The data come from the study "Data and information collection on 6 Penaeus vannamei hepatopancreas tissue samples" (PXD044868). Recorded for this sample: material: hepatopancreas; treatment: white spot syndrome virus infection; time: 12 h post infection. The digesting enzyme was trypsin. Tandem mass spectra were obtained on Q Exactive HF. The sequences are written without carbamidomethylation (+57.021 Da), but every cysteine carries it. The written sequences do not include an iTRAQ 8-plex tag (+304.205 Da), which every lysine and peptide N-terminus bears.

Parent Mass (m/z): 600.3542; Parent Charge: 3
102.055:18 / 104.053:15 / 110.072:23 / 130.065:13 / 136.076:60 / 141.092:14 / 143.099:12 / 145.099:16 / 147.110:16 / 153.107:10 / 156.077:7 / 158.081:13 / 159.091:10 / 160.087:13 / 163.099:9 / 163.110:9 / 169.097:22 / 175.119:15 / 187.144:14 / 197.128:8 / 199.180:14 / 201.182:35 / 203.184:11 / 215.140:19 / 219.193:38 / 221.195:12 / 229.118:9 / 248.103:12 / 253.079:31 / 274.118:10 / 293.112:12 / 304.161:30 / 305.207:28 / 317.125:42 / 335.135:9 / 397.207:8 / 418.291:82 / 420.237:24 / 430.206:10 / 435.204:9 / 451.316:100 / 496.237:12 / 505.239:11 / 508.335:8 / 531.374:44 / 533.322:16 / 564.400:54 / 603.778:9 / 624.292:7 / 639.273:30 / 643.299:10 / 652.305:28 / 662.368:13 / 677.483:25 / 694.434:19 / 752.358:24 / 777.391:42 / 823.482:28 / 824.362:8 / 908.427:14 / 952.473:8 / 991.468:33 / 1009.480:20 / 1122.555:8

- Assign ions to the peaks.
  451.316 = y1 +K, 564.400 = y2 +I, 677.483 = y3 +L, 420.237 = b1 +D, 533.322 = b2 +I, 662.368 = b3 +E, 777.391 = b4 +D, 908.427 = b5 +M, 1009.480 = b6 +T, 1122.555 = b7 +I, 991.468 = b6-H2O, 102.055 = E immonium, 104.053 = M immonium

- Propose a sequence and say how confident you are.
  * DIEDMTILIK: 0.99

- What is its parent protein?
  aconitate hydratase (C7M84_009136, A0A423UAG5), residues 598 to 607.

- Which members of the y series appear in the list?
  y1, y2 and y3.

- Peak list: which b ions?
  b1, b2, b3, b4, b5, b6 and b7.

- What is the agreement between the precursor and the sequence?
  Against the calculated m/z of 600.3530, the error is +2.0 ppm.